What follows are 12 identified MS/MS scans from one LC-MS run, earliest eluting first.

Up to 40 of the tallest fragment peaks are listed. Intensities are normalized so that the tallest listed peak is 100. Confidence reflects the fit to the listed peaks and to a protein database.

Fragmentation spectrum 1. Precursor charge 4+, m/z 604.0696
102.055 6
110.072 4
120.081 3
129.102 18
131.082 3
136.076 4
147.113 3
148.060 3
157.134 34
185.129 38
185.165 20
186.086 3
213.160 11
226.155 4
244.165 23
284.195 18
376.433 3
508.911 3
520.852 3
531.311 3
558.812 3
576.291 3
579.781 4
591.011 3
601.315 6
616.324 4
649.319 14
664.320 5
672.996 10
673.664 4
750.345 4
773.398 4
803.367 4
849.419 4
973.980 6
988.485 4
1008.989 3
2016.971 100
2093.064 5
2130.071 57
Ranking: {"ALVLAGQSQGKEDKEAQESSLPK": "very likely"}
Calculated monoisotopic mass: 2412.2496 Da; Backbone bonds with an ion: 10 of 22; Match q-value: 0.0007; Organism: Mus musculus; Order not fixed by the main ion series: A1-L2, G6-Q9, G10-E12, D13-K14, E15-E18, S19-L21
What each peak is:
2016.97  y(19)
2130.07  y(20)
185.13  b(2)
157.13  a(2)
244.17  y(2)
185.17  internal LV-CO
129.10  y(1)-H2O
284.20  b(3)
649.32  y(18)+++
213.16  internal LV
673.00  y(19)+++
102.06  Imm-E
226.16  y(2)-H2O
773.40  y(14)++
988.49  y(9)
616.32  y(11)++
147.11  y(1)
186.09  internal GQ
531.31  y(5)
1008.99  y(19)++

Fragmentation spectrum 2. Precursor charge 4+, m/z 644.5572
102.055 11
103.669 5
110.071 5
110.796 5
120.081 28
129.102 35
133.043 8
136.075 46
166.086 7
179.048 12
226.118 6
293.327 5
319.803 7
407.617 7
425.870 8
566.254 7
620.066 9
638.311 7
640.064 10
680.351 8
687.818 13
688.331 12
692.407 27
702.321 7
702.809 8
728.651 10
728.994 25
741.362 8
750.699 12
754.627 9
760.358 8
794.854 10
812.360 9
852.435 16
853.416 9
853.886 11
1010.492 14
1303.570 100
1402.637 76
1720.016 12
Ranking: {"C[+57.0215]RKGGC[+57.0215]NRGEQVYGTC[+57.0215]SGRLLF": "very likely"}
Calculated monoisotopic mass: 2574.2002 Da; Backbone bonds with an ion: 6 of 21; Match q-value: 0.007; Organism: Mus musculus; Order not fixed by the main ion series: C1-Q11, Y13-T15, S17-R19
What each peak is:
1303.57  b(11)
1402.64  b(12)
136.08  Imm-Y
120.08  Imm-F
692.41  y(6)
852.44  y(7)
102.06  Imm-E
728.65  b(19)+++
133.04  a(1)
166.09  y(1)

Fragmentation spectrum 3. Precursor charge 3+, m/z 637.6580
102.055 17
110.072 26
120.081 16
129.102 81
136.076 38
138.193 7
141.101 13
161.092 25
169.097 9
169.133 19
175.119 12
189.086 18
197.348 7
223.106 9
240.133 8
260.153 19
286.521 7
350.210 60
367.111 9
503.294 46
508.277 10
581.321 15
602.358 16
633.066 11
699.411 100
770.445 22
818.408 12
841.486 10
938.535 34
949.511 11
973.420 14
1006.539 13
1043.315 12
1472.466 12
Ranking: {"TSSYGGYKEPAAPVSIQR": "very likely"}
Calculated monoisotopic mass: 1909.9534 Da; Backbone bonds with an ion: 8 of 17; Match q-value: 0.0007; Organism: Mus musculus; Order not fixed by the main ion series: T1-S2, S3-E9, S15-Q17
What each peak is:
699.41  y(6)
350.21  y(6)++
503.29  y(4)
136.08  Imm-Y
938.54  y(9)
161.09  a(2)
770.45  y(7)
189.09  b(2)
102.06  Imm-E
602.36  y(5)
973.42  b(9)
141.10  internal PA-CO
175.12  y(1)
841.49  y(8)
169.10  internal PA
240.13  internal PAA

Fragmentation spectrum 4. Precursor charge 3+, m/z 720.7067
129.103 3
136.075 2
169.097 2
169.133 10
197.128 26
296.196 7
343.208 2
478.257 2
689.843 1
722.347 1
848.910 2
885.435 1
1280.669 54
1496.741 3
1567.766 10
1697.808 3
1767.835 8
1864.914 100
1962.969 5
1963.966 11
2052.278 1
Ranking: {"PVVPAEATDPVEQRAQEAPR": "very likely"}
Calculated monoisotopic mass: 2159.0971 Da; Backbone bonds with an ion: 9 of 19; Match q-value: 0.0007; Organism: Mus musculus; Order not fixed by the main ion series: P1-V2, T8-D9, P10-E12, Q13-E17, A18-R20
What each peak is:
1864.91  y(17)
1280.67  y(11)
197.13  b(2)
1963.97  y(18)
169.13  a(2)
1567.77  y(14)
1767.84  y(16)
296.20  b(3)
1496.74  y(13)
343.21  y(3)
478.26  y(8)++
169.10  internal PA
848.91  y(15)++
689.84  y(12)-NH3++

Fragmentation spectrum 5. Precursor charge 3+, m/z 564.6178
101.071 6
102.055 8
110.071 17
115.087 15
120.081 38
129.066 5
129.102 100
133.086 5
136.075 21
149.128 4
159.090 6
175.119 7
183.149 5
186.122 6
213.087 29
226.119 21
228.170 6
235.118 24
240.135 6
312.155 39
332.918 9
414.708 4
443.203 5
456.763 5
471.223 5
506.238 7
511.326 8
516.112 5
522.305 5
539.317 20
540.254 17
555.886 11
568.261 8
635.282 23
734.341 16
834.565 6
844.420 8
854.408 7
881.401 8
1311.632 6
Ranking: {"KVPDVPQGTETPHTW": "very likely"}
Calculated monoisotopic mass: 1690.8315 Da; Backbone bonds with an ion: 4 of 14; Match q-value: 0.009; Organism: Mus musculus; Order not fixed by the main ion series: K1-V2, P3-V5, P6-T11, H13-W15
What each peak is:
312.16  y(5)-H2O++
539.32  b(5)
110.07  Imm-H
540.25  y(4)
511.33  a(5)
568.26  y(10)-H2O++
102.06  Imm-E
228.17  b(2)
101.07  Imm-Q
159.09  Imm-W
443.20  y(3)

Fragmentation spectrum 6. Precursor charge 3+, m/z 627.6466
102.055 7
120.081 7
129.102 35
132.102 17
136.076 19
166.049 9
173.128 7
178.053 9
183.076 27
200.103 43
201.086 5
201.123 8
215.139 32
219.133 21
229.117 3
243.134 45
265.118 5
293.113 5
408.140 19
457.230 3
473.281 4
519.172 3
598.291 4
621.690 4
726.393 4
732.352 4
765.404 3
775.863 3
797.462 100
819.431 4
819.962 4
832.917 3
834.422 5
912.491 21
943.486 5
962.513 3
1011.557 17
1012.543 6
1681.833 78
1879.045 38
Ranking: {"AQYEDIAQKSKAEAESL": "very likely"}
Calculated monoisotopic mass: 1879.9163 Da; Backbone bonds with an ion: 5 of 16; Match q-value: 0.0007; Organism: Homo sapiens; Order not fixed by the main ion series: A1-Q2, Y3-Q8, S10-E15
What each peak is:
1681.83  y(15)
200.10  b(2)
183.08  b(2)-NH3
219.13  y(2)
408.14  internal YED
136.08  Imm-Y
132.10  y(1)
201.12  y(2)-H2O
102.06  Imm-E
834.42  y(8)
962.51  y(9)

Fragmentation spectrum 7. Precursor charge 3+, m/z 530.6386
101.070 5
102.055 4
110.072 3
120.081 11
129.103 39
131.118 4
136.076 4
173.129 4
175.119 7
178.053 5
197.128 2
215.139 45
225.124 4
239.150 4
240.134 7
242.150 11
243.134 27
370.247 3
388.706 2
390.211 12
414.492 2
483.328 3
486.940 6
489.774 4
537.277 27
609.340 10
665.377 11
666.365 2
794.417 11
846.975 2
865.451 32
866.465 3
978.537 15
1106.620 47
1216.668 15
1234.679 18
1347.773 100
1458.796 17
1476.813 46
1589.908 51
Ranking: {"LELQKIAEKFSQR": "near certain"}
Calculated monoisotopic mass: 1588.8937 Da; Backbone bonds with an ion: 11 of 12; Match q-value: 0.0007; Organism: Mus musculus; Order not fixed by the main ion series: S11-Q12
What each peak is:
1347.77  y(11)
1589.91  p
1106.62  y(9)
1476.81  y(12)
215.14  a(2)
865.45  y(7)
243.13  b(2)
537.28  y(4)
1234.68  y(10)
1458.80  y(12)-H2O
978.54  y(8)
1216.67  y(10)-H2O
390.21  y(3)
665.38  y(5)
120.08  Imm-F
242.15  internal LQ
794.42  y(6)
609.34  y(10)-NH3++
175.12  y(1)
101.07  Imm-Q
489.77  y(8)++
102.06  Imm-E
225.12  b(2)-H2O
483.33  internal LQKI
370.25  internal LQK
388.71  y(6)-H2O++

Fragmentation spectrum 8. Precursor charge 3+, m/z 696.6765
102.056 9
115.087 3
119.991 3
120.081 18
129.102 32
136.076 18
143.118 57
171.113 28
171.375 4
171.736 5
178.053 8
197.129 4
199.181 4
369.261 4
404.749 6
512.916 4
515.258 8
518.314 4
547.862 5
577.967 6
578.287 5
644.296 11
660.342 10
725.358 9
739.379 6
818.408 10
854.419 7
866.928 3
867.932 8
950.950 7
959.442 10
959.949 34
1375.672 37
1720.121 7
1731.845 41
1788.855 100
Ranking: {"GLEGPWERPPPLDEPQRD": "very likely"}
Calculated monoisotopic mass: 2087.0072 Da; Backbone bonds with an ion: 6 of 17; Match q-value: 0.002; Organism: Mus musculus; Order not fixed by the main ion series: G1-L2, P5-E7, R8-D13, P15-D18
What each peak is:
1788.86  y(15)
143.12  a(2)
1731.85  y(14)
171.11  b(2)
644.30  y(5)
660.34  y(11)++
959.44  y(16)++
102.06  Imm-E
515.26  y(4)
950.95  y(16)-NH3++

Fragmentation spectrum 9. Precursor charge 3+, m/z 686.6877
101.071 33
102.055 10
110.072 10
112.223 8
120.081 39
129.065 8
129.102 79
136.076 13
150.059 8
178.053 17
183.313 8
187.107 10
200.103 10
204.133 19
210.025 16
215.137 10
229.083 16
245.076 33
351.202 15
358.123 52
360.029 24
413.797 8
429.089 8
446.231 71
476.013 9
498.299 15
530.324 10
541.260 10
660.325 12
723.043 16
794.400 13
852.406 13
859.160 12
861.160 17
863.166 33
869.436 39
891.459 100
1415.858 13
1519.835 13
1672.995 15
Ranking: {"[+42.0106]-ADEIAKAQVAQPGGDTIFGK": "very likely"}
Calculated monoisotopic mass: 2057.0429 Da; Backbone bonds with an ion: 7 of 19; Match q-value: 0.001; Organism: Mus musculus; Order not fixed by the main ion series: A1-D2, I4-Q8, V9-Q11, G13-I17, G19-K20
What each peak is:
891.46  y(9)
129.10  y(1)-H2O
446.23  y(9)++
358.12  b(3)
120.08  Imm-F
869.44  b(8)
245.08  internal DE
101.07  Imm-Q
204.13  y(2)
229.08  b(2)
351.20  y(3)
794.40  y(8)
852.41  b(8)-NH3
187.11  y(2)-NH3
215.14  internal TI
102.06  Imm-E
541.26  internal PGGDTI
200.10  internal AQ

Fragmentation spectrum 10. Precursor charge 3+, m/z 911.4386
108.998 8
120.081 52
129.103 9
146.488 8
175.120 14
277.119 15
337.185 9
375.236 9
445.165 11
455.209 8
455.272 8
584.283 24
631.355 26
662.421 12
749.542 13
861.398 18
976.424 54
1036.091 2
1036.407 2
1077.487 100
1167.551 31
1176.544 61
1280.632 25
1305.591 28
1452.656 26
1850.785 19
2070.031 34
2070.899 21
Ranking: {"FC[+57.0215]HPLSAPGSLIFEVTDDDQQSLR": "very likely"}
Calculated monoisotopic mass: 2731.2912 Da; Backbone bonds with an ion: 11 of 23; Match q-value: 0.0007; Organism: Mus musculus; Order not fixed by the main ion series: F1-H3, P4-L11, S22-L23
What each peak is:
1077.49  y(9)
1176.54  y(10)
976.42  y(8)
120.08  Imm-F
1167.55  b(11)
1305.59  y(11)
1452.66  y(12)
631.36  y(5)
1280.63  b(12)
584.28  b(11)++
861.40  y(7)
277.12  internal FE
175.12  y(1)
445.17  b(3)
375.24  y(3)

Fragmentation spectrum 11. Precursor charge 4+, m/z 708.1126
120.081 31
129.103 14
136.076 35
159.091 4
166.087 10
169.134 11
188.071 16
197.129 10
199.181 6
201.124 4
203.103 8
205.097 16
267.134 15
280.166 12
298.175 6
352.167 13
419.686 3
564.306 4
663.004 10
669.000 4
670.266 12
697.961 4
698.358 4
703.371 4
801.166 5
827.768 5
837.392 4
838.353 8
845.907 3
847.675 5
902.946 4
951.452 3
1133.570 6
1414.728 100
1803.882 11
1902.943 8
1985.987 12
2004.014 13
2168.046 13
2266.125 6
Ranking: {"KRNEDEDSPNKLYTLVTYVPVTTF": "very likely"}
Calculated monoisotopic mass: 2828.4232 Da; Backbone bonds with an ion: 7 of 23; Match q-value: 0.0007; Organism: Mus musculus; Order not fixed by the main ion series: K1-T14, Y18-V19, P20-T22
What each peak is:
136.08  Imm-Y
120.08  Imm-F
267.13  y(2)
2004.01  b(17)
1985.99  b(17)-H2O
280.17  internal PVT-H2O
1803.88  b(15)
166.09  y(1)
1902.94  b(16)
2266.13  b(19)
1133.57  b(19)++
298.18  internal PVT
564.31  y(5)
837.39  b(14)-NH3++
845.91  b(14)++

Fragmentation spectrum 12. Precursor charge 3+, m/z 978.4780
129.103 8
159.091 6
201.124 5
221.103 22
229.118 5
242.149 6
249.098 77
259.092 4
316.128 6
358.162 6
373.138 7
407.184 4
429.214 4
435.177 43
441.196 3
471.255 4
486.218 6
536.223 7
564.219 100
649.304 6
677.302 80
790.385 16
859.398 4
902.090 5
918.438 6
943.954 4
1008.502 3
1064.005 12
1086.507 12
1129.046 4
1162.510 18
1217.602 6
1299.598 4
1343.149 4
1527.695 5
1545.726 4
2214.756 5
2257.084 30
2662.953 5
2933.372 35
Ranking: {"[-17.0265]-QHWEIIQEDILDNVNDKNEKEEVI": "very likely"}
Calculated monoisotopic mass: 2932.4090 Da; Backbone bonds with an ion: 10 of 23; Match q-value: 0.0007; Organism: Mus musculus; Order not fixed by the main ion series: Q1-H2, D12-V14, N15-I24
What each peak is:
564.22  b(4)
677.30  b(5)
249.10  b(2)
435.18  b(3)
2257.08  y(19)
221.10  a(2)
1162.51  b(9)
790.39  b(6)
1064.01  y(18)-NH3++
536.22  a(4)
358.16  internal EDI
649.30  a(5)
486.22  internal IQED
918.44  b(7)
242.15  internal IQ
159.09  Imm-W
316.13  internal WE
1217.60  y(10)
229.12  internal DI
201.12  internal DI-CO
943.95  y(16)++
1343.15  y(22)++
1545.73  y(13)
1129.05  y(19)++
259.09  internal EE
429.21  internal WEI
407.18  a(3)
1008.50  y(17)++

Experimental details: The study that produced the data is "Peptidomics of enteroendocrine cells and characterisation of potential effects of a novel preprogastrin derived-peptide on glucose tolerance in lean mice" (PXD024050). Sample species: Mus musculus. Peptidomics of mouse enteroendocrine cells (FACS-purified NeuroD1/YFP-positive cells), gastrointestinal tissue and primary intestinal culture supernatants to identify novel gut-derived peptides. Designs include regional comparison along the gut, basal versus forskolin/IBMX/glucose-stimulated secretion, and lean versus high fat diet-fed mice. Selected candidate peptides were then tested in vivo for effects on glucose tolerance. Protease treatment was omitted before the peptides were measured. The measurements were made on Q Exactive.